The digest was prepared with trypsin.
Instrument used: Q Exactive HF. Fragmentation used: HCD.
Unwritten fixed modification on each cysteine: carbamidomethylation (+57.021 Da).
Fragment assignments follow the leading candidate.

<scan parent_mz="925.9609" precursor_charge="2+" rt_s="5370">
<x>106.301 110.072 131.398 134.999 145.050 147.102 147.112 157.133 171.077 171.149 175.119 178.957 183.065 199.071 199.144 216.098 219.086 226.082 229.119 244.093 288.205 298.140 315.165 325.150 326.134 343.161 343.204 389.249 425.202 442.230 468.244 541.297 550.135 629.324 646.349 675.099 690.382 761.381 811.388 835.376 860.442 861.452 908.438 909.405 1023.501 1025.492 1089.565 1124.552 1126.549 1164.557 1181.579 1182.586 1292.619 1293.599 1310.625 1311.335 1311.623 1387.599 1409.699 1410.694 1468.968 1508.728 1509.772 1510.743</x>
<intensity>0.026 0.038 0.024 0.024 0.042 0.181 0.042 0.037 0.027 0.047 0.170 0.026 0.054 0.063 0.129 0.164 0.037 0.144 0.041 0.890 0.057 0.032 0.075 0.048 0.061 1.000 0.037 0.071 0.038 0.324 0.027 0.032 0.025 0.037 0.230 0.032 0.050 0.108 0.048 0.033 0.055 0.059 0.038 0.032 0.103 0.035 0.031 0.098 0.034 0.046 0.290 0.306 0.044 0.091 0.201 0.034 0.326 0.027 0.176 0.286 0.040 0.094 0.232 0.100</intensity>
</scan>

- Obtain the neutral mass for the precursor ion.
  Mass (neutral) 1849.907 Da, computed as (m/z − 1.00728) × 2.

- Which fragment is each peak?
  {"175.119": "y1", "288.205": "y2", "389.249": "y3", "646.349": "y5", "761.381": "y6", "860.442": "y7", "1023.501": "y8", "1124.552": "y9", "1181.579": "y10", "1310.625": "y11", "1409.699": "y12", "244.093": "b2", "343.161": "b3", "442.230": "b4", "541.297": "b5", "629.324": "y5-NH3", "1164.557": "y10-NH3", "1292.619": "y11-H2O", "1293.599": "y11-NH3", "226.082": "b2-H2O", "325.150": "b3-H2O", "326.134": "b3-NH3", "425.202": "b4-NH3", "811.388": "b8-NH3", "216.098": "a2", "315.165": "a3", "171.149": "internal VV-CO", "199.144": "internal VV", "229.119": "internal EV", "861.452": "y7 M+1", "1182.586": "y10 M+1", "1410.694": "y12 M+1"}

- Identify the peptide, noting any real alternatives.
  NEVVVEGTYVDQETIR
Conf.: 0.99
Runners-up: none

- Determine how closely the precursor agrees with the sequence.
  The error is +0.8 ppm, given a calculated m/z of 925.9602.

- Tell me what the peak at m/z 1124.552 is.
  mz=1124.552; ion=y9; description=the last 9 residues (TYVDQETIR), charge 1+

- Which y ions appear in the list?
  y1, y2, y3, y5, y6, y7, y8, y9, y10, y11 and y12.

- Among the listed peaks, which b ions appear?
  b2, b3, b4 and b5.